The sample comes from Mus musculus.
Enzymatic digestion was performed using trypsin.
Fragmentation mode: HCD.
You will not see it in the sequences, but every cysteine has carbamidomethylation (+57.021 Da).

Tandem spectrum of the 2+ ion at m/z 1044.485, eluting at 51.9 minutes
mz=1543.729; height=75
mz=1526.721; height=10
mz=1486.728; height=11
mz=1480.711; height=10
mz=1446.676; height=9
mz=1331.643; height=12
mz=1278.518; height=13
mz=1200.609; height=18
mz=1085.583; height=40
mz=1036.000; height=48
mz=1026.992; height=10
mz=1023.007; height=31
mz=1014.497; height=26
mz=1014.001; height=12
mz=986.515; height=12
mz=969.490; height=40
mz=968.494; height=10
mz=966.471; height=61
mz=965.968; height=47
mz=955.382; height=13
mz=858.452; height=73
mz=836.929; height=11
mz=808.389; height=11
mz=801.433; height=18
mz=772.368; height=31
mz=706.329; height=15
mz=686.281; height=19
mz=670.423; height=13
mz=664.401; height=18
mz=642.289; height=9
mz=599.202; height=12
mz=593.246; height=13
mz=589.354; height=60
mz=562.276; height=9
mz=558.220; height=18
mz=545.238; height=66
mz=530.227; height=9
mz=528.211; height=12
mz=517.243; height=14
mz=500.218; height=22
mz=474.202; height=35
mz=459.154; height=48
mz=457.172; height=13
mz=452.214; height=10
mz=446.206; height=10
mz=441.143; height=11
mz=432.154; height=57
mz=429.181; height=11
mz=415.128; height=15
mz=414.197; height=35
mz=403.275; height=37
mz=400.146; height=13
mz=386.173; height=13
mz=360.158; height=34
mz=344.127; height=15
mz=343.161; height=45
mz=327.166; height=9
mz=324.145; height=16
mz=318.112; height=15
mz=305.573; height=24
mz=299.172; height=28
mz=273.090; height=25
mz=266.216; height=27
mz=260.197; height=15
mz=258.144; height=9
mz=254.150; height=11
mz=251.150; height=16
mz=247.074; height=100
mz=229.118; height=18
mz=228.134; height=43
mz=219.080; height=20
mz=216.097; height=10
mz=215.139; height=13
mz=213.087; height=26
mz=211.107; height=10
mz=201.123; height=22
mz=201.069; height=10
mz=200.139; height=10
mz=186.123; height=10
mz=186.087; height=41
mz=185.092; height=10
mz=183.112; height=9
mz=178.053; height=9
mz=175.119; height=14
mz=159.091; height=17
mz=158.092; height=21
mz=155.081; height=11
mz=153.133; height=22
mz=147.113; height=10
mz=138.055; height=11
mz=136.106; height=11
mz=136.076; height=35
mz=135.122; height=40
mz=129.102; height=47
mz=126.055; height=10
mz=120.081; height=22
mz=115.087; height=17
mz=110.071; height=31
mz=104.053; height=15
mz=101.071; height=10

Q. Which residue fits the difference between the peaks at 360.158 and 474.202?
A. Taking the difference yields 114.044, in agreement with asparagine (N), residue mass 114.043.

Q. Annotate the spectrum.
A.
mz,ion
153.133,y1
266.216,y2
403.275,y3
589.354,y4
801.433,y6
858.452,y7
986.515,y8
1085.583,y9
1200.609,y10
1331.643,y11
1446.676,y12
1543.729,y13
772.368,y13++
247.074,b2
360.158,b3
474.202,b4
545.238,b5
642.289,b6
135.122,y1-H2O
136.106,y1-NH3
968.494,y8-H2O
969.490,y8-NH3
457.172,b4-NH3
528.211,b5-NH3
219.080,a2
446.206,a4
517.243,a5
299.172,internal INA
343.161,internal DIN
344.127,internal PDM
414.197,internal DINA
459.154,internal PDMD
558.220,internal PDMDV
686.281,internal PDMDVQ
101.071,immonium Q
104.053,immonium M
110.071,immonium H
159.091,immonium W

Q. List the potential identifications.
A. {"MDINAPDMDVQGPDWHLK[+6.0201]": "99%"}